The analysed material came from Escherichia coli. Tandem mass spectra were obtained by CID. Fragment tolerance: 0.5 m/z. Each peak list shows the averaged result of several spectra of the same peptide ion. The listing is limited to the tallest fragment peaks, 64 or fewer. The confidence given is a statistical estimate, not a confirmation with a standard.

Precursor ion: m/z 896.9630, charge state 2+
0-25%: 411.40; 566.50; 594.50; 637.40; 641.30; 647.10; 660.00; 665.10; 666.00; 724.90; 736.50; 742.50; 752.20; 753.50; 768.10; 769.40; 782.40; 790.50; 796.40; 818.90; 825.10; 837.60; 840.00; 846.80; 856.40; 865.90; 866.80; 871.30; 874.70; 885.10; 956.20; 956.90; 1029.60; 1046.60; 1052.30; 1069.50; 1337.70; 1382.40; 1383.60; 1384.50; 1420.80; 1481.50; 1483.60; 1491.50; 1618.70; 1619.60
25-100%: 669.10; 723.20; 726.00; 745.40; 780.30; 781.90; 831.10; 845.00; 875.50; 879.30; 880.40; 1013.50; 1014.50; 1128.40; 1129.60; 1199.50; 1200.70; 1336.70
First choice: TLELHADGTLTTEVHR
ID confidence: 0.99
PTMs: none
Molecular formula: C76H125N23O27
Theoretical neutral mass: 1791.9115 Da
Taxon: Escherichia coli
Ions assigned: 411.40: y3+ | 637.40: a6+ | 641.30: y5+ | 665.10: b6+ | 669.10: y12++ | 742.50: y6+ | 752.20: a7+ | 780.30: b7+ | 956.20: y8+ | 1013.50: y9+ | 1014.50: y9+ isotope | 1128.40: y10+ | 1129.60: y10+ isotope | 1199.50: y11+ | 1200.70: y11+ isotope | 1336.70: y12+ | 1337.70: y12+ isotope | 1481.50: b14+ | 1618.70: b15+ | 1619.60: b15+ isotope